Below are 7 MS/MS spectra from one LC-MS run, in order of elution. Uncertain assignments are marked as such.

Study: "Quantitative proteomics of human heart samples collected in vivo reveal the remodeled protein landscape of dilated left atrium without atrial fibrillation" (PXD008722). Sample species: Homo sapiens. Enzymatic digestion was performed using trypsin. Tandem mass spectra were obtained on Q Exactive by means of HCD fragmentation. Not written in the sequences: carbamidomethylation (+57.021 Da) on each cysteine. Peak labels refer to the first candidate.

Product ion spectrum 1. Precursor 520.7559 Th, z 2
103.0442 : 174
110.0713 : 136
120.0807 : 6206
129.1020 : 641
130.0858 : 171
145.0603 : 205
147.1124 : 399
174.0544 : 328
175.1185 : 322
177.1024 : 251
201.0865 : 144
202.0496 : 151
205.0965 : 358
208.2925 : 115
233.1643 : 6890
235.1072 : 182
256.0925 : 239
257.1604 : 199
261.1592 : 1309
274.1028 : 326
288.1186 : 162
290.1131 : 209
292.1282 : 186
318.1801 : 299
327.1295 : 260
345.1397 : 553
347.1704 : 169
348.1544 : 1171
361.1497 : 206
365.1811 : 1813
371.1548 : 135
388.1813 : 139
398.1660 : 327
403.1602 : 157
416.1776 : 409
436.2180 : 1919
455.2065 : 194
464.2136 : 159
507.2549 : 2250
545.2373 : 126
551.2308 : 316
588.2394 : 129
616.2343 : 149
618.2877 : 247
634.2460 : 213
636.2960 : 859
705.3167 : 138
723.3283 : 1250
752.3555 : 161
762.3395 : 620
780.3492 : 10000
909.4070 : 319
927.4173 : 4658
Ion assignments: 147.11 is y1, 365.18 is y2, 436.22 is y3, 507.25 is y4, 636.30 is y5, 723.33 is y6, 780.35 is y7, 927.42 is y8, 464.21 is y8 2+, 261.16 is b2, 318.18 is b3, 129.10 is y1-H2O, 130.09 is y1-NH3, 347.17 is y2-H2O, 348.15 is y2-NH3, 618.29 is y5-H2O, 705.32 is y6-H2O, 762.34 is y7-H2O, 909.41 is y8-H2O, 455.21 is y8-H2O 2+, 233.16 is a2, 145.06 is GS internal, 177.10 is FG-CO internal, 201.09 is EA internal, 205.10 is FG internal, 256.09 is GSE-H2O internal, 274.10 is GSE internal, 288.12 is SEA internal, 290.11 is AW[Dioxidation] internal, 292.13 is FGS internal, 345.14 is GSEA internal, 361.15 is AAW[Dioxidation] internal, 120.08 is imm F
Proposed peptide: IFGSEAAW[Dioxidation]K
Probability: 90%
Precursor mass error: -0.2 ppm
Explained intensity: 92%
Observed mass: 1039.497 Da

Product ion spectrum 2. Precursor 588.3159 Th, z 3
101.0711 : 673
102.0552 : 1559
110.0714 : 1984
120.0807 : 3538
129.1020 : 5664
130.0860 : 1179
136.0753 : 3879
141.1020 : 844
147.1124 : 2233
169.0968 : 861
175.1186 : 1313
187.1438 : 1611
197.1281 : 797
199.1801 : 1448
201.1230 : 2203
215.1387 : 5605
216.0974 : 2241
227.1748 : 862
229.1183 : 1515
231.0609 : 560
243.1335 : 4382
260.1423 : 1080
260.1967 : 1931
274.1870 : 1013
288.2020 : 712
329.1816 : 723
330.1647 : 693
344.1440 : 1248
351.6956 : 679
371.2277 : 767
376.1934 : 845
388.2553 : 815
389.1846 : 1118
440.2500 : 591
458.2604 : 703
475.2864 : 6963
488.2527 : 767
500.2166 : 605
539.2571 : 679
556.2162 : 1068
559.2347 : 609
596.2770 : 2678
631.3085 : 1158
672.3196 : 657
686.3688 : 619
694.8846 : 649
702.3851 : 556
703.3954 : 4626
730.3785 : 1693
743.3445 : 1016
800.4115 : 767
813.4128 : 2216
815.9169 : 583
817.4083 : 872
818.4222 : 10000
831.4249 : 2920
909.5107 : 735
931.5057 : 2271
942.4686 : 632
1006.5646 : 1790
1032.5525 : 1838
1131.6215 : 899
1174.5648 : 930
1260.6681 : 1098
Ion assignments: 147.11 is y1, 260.20 is y2, 388.26 is y3, 475.29 is y4, 703.40 is y6, 818.42 is y7, 931.51 is y8, 1032.55 is y9, 1131.62 is y10, 1260.67 is y11, 694.88 is y12 2+, 243.13 is b2, 631.31 is b5, 730.38 is b6, 831.42 is b7, 1174.56 is b10, 129.10 is y1-H2O, 130.09 is y1-NH3, 371.23 is y3-NH3, 458.26 is y4-NH3, 686.37 is y6-NH3, 800.41 is y7-H2O, 815.92 is y14-H2O 2+, 813.41 is b7-H2O, 215.14 is a2, 702.39 is a6, 201.12 is VT internal, 216.10 is SQ internal, 229.12 is EV internal, 231.06 is DD internal, 260.14 is MK internal, 329.18 is ISQ internal, 330.16 is EVT internal, 344.14 is LDD internal, 389.18 is EMK internal, 488.25 is MKEV internal, 101.07 is imm Q, 102.06 is imm E
Proposed peptide: LEMKEVTLDDISQIK with an M+1 precursor
Probability: 99%
Explained intensity: 71%
Observed mass: 1761.926 Da (M+1 peak)

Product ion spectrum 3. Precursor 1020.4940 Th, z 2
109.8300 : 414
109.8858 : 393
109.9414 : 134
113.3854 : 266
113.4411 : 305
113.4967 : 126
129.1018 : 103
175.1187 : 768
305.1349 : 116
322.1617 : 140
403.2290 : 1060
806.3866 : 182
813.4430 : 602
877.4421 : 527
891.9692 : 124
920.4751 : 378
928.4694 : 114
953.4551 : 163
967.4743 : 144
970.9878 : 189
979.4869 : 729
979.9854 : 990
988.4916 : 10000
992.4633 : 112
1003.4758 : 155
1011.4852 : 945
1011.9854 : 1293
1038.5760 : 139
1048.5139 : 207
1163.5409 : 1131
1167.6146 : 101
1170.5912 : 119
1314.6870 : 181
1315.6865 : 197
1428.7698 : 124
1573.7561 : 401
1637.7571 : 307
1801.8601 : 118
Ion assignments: 175.12 is y1, 403.23 is y3, 877.44 is y7, 992.46 is y8, 322.16 is b2, 806.39 is b6, 1048.51 is b8, 1163.54 is b9, 1637.76 is b13, 813.44 is y7-CH4SO, 928.47 is y8-CH4SO, 1170.59 is y10-CH4SO, 305.13 is b2-NH3, 1573.76 is b13-CH4SO, 1801.86 is b15-CH4SO, 988.49 is parent-CH4SO 2+, 1011.49 is parent-H2O 2+, 1011.99 is parent-NH3 2+
Proposed peptide: [Formyl]-HRLQNEIEDLM[Oxidation]VDVER
Probability: 40%
Observed mass: 2038.973 Da

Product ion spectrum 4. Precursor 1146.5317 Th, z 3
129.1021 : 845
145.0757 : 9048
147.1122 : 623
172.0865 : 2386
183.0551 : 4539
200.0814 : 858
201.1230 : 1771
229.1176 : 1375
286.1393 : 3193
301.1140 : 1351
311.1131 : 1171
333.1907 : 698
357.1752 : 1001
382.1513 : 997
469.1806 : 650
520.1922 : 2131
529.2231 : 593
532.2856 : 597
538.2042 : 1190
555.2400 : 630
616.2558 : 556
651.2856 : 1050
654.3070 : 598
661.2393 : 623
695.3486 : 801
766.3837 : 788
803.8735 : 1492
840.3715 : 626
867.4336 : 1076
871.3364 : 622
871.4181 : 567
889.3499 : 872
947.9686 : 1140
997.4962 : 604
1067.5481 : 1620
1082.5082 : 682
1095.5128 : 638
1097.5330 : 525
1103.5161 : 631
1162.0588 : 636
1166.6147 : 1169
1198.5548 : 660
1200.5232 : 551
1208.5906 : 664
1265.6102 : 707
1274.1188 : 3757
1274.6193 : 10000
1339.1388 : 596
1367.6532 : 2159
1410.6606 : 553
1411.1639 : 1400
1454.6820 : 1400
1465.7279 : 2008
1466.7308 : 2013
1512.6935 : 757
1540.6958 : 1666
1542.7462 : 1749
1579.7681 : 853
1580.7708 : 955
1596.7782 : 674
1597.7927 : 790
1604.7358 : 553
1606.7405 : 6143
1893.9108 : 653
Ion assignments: 147.11 is y1, 333.19 is y2, 532.29 is y4, 695.35 is y5, 766.38 is y6, 867.43 is y7, 1067.55 is y9, 1166.61 is y10, 1465.73 is y13, 947.97 is y17 2+, 997.50 is y18 2+, 1097.53 is y20 2+, 1162.06 is y21 2+, 1274.62 is y24 2+, 1339.14 is y25 2+, 1367.65 is y26 2+, 1411.16 is y27 2+, 1454.68 is y28 2+, 1540.70 is y30 2+, 1604.74 is y32 2+, 229.12 is b2, 286.14 is b3, 357.18 is b4, 529.22 is b6, 616.26 is b7, 889.35 is b10, 129.10 is y1-H2O, 1265.61 is y24-H2O 2+, 871.34 is b10-H2O, 201.12 is a2, 301.11 is GAGD internal, 555.24 is PGAEEA internal, 1466.73 is y13 M+1
Proposed peptide: DLGAGDSSGEPGAEEAVGEKN[Deamidated]PSDVSLTAYQAWK with an M+1 precursor
Probability: 90%
Explained intensity: 48%
Observed mass: 3436.573 Da (M+1 peak)

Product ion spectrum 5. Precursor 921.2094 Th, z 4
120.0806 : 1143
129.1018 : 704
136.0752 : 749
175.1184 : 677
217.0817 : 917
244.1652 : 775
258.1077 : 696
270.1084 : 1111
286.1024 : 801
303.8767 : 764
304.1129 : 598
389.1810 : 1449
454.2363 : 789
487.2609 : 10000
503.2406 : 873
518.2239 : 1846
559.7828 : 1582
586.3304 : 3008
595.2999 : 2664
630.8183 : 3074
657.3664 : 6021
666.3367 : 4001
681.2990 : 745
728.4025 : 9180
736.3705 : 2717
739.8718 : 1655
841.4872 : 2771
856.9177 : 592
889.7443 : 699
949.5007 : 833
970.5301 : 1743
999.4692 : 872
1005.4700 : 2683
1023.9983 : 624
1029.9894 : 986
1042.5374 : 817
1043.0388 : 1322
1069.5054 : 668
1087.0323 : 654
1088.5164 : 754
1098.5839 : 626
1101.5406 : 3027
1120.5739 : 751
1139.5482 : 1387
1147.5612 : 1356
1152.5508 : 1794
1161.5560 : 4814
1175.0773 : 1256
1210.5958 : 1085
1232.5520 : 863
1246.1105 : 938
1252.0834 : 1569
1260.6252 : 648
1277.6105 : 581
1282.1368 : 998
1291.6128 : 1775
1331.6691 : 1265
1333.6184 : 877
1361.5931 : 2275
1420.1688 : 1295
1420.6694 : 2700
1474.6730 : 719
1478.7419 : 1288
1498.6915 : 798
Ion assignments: 175.12 is y1, 487.26 is y5, 586.33 is y6, 657.37 is y7, 728.40 is y8, 841.49 is y9, 970.53 is y10, 1098.58 is y11, 1101.54 is y21 2+, 1175.08 is y22 2+, 1210.60 is y23 2+, 1246.11 is y24 2+, 454.24 is b4, 736.37 is b7, 1005.47 is b10, 503.24 is b10 2+, 559.78 is b11 2+, 595.30 is b12 2+, 1260.63 is b13, 630.82 is b13 2+, 1331.67 is b14, 666.34 is b14 2+, 1478.74 is b15, 739.87 is b15 2+, 1024.00 is b20 2+, 1161.56 is b23 2+, 1291.61 is b25 2+, 1420.17 is b27 2+, 1152.55 is b23-H2O 2+, 258.11 is QE internal, 270.11 is PGD internal, 389.18 is PYQ internal, 518.22 is PYQE internal, 120.08 is imm F, 136.08 is imm Y, 1420.67 is b27 2+ M+1
Proposed peptide: REPAPNAPGDIAAAFPAERDSSTPYQEIAAVPSAGR with an M+2 precursor
Probability: 99%
Explained intensity: 76%
Observed mass: 3680.808 Da (M+2 peak)

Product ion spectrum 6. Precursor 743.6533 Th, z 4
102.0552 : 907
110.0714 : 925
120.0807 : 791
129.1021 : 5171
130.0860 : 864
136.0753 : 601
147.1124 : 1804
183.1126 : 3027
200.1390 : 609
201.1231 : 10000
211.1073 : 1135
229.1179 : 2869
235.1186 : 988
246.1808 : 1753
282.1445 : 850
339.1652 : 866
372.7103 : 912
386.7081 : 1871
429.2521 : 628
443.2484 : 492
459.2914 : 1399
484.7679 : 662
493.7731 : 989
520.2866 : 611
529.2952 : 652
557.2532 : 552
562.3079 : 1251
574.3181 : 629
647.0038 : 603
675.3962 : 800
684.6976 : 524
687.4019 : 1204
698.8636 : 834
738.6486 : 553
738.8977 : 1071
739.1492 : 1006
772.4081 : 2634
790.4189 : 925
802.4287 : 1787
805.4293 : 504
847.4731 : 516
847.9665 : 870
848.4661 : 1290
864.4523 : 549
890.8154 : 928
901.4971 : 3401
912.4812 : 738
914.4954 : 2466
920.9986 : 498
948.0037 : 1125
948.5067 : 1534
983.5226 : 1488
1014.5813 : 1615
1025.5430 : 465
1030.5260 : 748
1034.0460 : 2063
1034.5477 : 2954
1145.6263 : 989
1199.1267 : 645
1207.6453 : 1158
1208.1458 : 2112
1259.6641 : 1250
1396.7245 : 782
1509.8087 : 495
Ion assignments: 147.11 is y1, 246.18 is y2, 459.29 is y4, 574.32 is y5, 687.40 is y6, 802.43 is y7, 901.50 is y8, 1014.58 is y9, 1145.63 is y10, 1259.66 is y11, 1396.72 is y12, 698.86 is y12 2+, 1509.81 is y13, 847.97 is y15 2+, 912.48 is y16 2+, 948.00 is y17 2+, 983.52 is y18 2+, 1034.05 is y19 2+, 1207.65 is y22 2+, 805.43 is y22 3+, 890.82 is y25 3+, 914.50 is y26 3+, 229.12 is b2, 790.42 is b8, 129.10 is y1-H2O, 130.09 is y1-NH3, 1199.13 is y22-NH3 2+, 211.11 is b2-H2O, 282.14 is b3-H2O, 339.17 is b4-H2O, 772.41 is b8-H2O, 386.71 is b8-H2O 2+, 443.25 is b9-H2O 2+, 493.77 is b10-H2O 2+, 529.30 is b11-H2O 2+, 102.06 is a1, 201.12 is a2, 738.65 is parent-H2O 4+, 738.90 is parent-NH3 4+, 200.14 is AK internal, 235.12 is PH internal, 520.29 is PHITA internal, 110.07 is imm H, 739.15 is parent-NH3 4+ M+1, 848.47 is y15 2+ M+1, 948.51 is y17 2+ M+1, 1034.55 is y19 2+ M+1, 1208.15 is y22 2+ M+1
Proposed peptide: EVAGAKPHITAAEGKLHNMIVDLDNVVK with an M+2 precursor
Probability: 99%
Explained intensity: 85%
Observed mass: 2970.584 Da (M+2 peak)

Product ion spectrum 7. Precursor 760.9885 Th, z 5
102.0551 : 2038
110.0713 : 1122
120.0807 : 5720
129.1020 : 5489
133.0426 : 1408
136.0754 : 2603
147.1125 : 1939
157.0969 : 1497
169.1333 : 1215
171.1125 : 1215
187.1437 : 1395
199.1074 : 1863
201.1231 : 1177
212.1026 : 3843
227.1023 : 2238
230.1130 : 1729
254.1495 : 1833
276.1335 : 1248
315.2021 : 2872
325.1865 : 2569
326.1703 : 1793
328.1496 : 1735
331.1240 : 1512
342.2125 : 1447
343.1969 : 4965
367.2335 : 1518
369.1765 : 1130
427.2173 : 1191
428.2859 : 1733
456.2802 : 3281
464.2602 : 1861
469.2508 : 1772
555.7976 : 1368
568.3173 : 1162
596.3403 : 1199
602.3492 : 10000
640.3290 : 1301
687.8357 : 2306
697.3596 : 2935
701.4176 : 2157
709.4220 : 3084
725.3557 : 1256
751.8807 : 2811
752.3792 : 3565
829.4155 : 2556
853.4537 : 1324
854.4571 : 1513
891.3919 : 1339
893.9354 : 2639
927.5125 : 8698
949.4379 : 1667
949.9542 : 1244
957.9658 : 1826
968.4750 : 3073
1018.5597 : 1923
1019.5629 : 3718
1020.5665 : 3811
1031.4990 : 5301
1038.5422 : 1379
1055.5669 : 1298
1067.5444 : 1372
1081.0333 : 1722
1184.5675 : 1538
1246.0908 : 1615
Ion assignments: 147.11 is y1, 602.35 is y6, 701.42 is y7, 927.51 is y9, 464.26 is y9 2+, 1055.57 is y10, 829.42 is y15 2+, 893.94 is y16 2+, 957.97 is y17 2+, 1031.50 is y18 2+, 1081.03 is y19 2+, 1246.09 is y22 2+, 230.11 is b3, 343.20 is b4, 456.28 is b5, 709.42 is b8, 129.10 is y1-H2O, 201.12 is y2-NH3, 1038.54 is y10-NH3, 212.10 is b3-H2O, 325.19 is b4-H2O, 315.20 is a4, 428.29 is a5, 157.10 is GV internal, 171.11 is LG internal, 199.11 is PE-CO internal, 227.10 is PE internal, 254.15 is PGV internal, 276.13 is FQ internal, 326.17 is PEV internal, 331.12 is SNE internal, 367.23 is LPGV internal, 102.06 is imm E, 120.08 is imm F
Proposed peptide: ASAILPGVLGSETLSNEVFQESEEEKQPEVPSSLAK with an M+1 precursor
Probability: 90%
Explained intensity: 63%
Observed mass: 3799.906 Da (M+1 peak)